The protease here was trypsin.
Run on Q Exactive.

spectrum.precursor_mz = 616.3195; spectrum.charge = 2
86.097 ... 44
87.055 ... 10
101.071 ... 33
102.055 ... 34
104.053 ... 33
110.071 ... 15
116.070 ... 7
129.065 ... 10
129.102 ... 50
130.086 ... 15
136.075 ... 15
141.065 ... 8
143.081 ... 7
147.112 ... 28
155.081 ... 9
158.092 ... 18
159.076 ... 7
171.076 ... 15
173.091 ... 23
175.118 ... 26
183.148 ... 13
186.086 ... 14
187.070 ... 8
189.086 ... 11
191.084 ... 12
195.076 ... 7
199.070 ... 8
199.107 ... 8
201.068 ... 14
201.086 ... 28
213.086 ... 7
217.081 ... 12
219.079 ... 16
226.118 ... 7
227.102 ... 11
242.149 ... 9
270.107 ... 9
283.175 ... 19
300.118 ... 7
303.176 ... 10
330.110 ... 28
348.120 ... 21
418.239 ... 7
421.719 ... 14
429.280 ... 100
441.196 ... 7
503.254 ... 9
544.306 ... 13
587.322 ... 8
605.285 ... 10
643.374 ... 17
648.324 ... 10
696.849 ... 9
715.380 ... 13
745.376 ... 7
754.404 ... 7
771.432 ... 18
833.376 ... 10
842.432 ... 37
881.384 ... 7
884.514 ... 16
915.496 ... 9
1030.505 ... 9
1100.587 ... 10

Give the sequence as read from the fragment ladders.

The precursor sits at m/z 616.3195 with charge 2+, so the neutral mass is 1230.624 Da.

For the y series, read from the C-terminus and start from water plus a proton (19.018):
y1 147.112: +128.094 = K
y? 429.280: +282.168 = a gap (residues unknown)
y? 544.306: +115.026 = D
y? 643.374: +99.068 = V
y? 771.432: +128.058 = Q
y? 884.514: +113.082 = L/I
y? 1100.587: +216.073 = tentatively D + T, or E + S, order unknown
MH+ exceeds the last y ion by 131.04, corresponding to M

b ladder (N-terminus first), start = proton (1.007):
b2 219.079: +218.072 = tentatively A + M(+15.99), or M + S, order unknown
b3 348.120: +129.041 = E

Joining the ladders at b 219.079 and y 1100.587: 87.03 = S

Reading, N- to C-terminus: MSELQVD[282.168]K (unresolved stretches are given as masses). L stands for leucine or isoleucine, which have the same mass.

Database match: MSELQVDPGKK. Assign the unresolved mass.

The gap of 282.168 is PGK, calculated 282.169.
Whole peptide: calculated 1230.628 Da, measured 1230.624.

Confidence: 0.99
Fragment assignments: 429.280 -> y4, 129.102 -> y1-18, 86.097 -> imm(L/I), 102.055 -> imm(E), 104.053 -> imm(M), 101.071 -> imm(Q), 330.110 -> b3-18, 147.112 -> y1, 348.120 -> b3, 283.175 -> PGK internal, 771.432 -> y7, 643.374 -> y6, 219.079 -> b2, 884.514 -> y8, 130.086 -> y1-17, 201.068 -> b2-18, 544.306 -> y5, 191.084 -> a2, 1100.587 -> y10, 270.107 -> DPG internal, 754.404 -> y7-17
Another precursor seems to contribute: AESTPEIAEQR, 2+, precursor 615.80. Ions: 175.118 -> y1, 201.086 -> b2, 303.176 -> y2, 503.254 -> y4, 745.376 -> y6, 842.432 -> y7, 1030.505 -> y9